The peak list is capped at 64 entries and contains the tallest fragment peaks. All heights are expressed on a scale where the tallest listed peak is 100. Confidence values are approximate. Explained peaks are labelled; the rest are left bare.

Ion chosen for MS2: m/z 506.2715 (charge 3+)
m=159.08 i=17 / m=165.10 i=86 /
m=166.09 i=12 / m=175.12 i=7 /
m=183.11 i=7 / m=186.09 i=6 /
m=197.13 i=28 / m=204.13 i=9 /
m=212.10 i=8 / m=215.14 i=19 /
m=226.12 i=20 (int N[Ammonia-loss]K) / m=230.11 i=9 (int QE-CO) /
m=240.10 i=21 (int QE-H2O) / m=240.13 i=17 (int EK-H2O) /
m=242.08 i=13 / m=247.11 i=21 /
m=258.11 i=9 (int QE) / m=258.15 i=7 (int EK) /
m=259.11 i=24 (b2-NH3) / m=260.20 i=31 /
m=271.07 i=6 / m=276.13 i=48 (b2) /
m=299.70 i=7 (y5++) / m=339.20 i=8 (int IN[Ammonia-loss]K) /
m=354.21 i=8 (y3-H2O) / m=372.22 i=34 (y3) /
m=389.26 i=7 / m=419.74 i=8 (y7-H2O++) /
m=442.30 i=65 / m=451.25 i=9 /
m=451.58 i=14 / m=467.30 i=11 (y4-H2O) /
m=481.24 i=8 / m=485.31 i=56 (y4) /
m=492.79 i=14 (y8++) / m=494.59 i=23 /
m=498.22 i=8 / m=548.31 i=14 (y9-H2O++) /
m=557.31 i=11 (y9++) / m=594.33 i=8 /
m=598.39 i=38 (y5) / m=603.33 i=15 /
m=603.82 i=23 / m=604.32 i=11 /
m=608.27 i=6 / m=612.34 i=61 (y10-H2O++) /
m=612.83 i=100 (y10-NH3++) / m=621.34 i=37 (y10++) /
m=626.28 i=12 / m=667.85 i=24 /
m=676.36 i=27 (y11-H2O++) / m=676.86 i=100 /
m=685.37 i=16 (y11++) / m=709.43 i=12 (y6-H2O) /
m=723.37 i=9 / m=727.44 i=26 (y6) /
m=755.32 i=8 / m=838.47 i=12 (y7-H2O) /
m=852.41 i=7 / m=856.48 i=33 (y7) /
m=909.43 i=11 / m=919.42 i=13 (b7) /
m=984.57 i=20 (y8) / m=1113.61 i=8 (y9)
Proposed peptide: FQQEKEELIN[Ammonia-loss]KK (70%)
Neutral mass: 1515.793 Da

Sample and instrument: Species sampled: Homo sapiens. The digestion used trypsin. Tandem mass spectra were obtained on Orbitrap Exploris 480. The software merged each recognised isotope cluster into one peak at charge 1.